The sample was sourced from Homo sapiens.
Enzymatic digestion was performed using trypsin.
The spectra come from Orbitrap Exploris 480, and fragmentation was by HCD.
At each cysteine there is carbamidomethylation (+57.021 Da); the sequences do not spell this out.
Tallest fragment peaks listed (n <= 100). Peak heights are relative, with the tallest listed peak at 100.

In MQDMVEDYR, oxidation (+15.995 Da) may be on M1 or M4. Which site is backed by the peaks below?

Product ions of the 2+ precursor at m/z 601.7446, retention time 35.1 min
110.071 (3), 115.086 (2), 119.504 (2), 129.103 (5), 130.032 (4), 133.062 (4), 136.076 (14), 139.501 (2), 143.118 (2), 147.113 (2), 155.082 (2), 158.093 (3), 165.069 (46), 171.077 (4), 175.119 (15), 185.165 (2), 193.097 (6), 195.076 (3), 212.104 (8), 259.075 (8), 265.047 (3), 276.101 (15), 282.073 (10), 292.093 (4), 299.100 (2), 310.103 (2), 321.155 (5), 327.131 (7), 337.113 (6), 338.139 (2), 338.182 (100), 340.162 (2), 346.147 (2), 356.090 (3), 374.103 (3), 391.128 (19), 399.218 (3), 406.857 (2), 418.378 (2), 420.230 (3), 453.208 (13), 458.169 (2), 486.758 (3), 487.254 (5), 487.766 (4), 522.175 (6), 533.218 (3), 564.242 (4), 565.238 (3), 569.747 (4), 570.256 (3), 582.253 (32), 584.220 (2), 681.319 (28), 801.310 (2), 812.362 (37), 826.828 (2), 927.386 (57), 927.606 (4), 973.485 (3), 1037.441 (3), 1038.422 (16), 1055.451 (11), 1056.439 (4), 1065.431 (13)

M1 fits b3 at 391.128, y6 at 812.362 and y7 at 927.386; the alternative, M4, fails to. The modification lies on M1, hence M(+15.99)QDMVEDYR.

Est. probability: 99%
Assigned peaks: 136.076 is immonium Y, 158.093 is y1-17, 175.119 is y1, 212.104 is b2-64, 259.075 is b2-17, 276.101 is b2, 321.155 is y2-17, 327.131 is b3-64, 338.182 is y2, 374.103 is b3-17, 391.128 is b3, 453.208 is y3, 458.169 is b4-64, 522.175 is b4, 564.242 is y4-18, 569.747 is prec-64(2+), 582.253 is y4, 681.319 is y5, 801.310 is b7-64, 812.362 is y6, 927.386 is y7, 1037.441 is y8-18, 1038.422 is y8-17, 1055.451 is y8